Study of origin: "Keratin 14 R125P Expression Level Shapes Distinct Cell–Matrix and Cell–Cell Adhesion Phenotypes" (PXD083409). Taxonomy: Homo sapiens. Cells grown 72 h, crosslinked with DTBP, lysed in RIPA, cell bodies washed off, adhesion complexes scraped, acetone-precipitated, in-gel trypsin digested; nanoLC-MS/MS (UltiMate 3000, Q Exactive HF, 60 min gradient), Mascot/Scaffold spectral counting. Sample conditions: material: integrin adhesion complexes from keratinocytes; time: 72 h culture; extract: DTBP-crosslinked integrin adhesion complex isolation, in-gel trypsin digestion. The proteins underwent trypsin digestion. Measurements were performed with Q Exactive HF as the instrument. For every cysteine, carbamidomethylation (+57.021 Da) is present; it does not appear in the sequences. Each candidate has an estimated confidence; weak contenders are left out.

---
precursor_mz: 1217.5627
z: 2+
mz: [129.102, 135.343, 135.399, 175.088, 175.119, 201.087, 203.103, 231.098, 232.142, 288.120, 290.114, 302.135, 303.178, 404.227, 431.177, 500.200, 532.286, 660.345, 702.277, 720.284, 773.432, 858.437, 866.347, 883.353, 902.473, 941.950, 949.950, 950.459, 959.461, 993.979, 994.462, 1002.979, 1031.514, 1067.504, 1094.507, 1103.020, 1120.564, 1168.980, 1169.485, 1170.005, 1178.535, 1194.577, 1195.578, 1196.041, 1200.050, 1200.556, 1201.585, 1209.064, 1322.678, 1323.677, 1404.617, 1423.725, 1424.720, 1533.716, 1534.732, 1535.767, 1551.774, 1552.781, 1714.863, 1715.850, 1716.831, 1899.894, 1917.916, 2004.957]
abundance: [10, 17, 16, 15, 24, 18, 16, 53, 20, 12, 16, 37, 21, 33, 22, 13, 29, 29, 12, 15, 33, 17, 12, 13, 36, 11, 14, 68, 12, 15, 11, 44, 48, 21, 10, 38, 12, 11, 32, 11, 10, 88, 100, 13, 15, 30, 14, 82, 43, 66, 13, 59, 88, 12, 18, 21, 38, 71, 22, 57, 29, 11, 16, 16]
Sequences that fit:
1) TEAESW[Oxidation]YQTKYEELQQTAGR 75%
Fragment annotation:
* 175.119 = y1
* 201.087 = internal EA
* 203.103 = a2
* 231.098 = b2
* 232.142 = y2
* 288.120 = internal AES
* 290.114 = internal SW[Oxidation]
* 302.135 = b3
* 303.178 = y3
* 404.227 = y4
* 431.177 = b4
* 500.200 = b5-H2O
* 532.286 = y5
* 660.345 = y6
* 702.277 = b6-H2O
* 720.284 = b6
* 773.432 = y7
* 883.353 = b7
* 902.473 = y8
* 949.950 = y15-H2O++
* 950.459 = y15-NH3++
* 993.979 = y16-NH3++
* 1031.514 = y9
* 1194.577 = y10
* 1195.578 = y10 iso1
* 1209.064 = p-NH3++
* 1322.678 = y11
* 1323.677 = y11 iso1
* 1423.725 = y12
* 1424.720 = y12 iso1
* 1551.774 = y13
* 1552.781 = y13 iso1
* 1714.863 = y14
* 1899.894 = y15-NH3